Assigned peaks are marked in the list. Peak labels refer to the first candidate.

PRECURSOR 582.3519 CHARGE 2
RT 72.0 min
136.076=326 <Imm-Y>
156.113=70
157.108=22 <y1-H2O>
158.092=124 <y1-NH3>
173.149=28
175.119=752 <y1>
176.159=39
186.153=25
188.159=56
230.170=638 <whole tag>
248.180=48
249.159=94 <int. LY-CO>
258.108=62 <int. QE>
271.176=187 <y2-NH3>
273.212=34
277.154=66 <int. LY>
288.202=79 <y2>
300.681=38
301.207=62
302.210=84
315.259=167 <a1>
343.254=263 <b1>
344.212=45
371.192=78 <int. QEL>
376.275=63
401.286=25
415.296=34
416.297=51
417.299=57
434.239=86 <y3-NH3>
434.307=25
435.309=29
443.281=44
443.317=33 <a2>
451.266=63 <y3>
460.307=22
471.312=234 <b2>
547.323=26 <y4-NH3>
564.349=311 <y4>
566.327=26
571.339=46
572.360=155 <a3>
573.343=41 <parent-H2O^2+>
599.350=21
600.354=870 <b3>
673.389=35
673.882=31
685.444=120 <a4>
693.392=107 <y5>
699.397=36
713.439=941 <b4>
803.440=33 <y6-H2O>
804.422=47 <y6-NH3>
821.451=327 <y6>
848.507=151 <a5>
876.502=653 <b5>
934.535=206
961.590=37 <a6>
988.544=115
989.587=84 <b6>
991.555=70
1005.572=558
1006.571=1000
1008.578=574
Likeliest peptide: [+229.1629]-LQELYLR
Est. probability: 0.60
Close rivals: [+229.1629]-LQEIYLR (0.20); [+229.1629]-LQELYIR (0.20)
Neutral mass: 1162.689 Da

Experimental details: Sample from Drosophila melanogaster. Recorded for this sample: run type: fraction series; strain: w1118; material: thorax (skeletal muscle), male; mixed conditions: age 1 week and 8 weeks; fraction: 1. Digestion enzyme: trypsin. Which instrument and fragmentation? Orbitrap Fusion and HCD.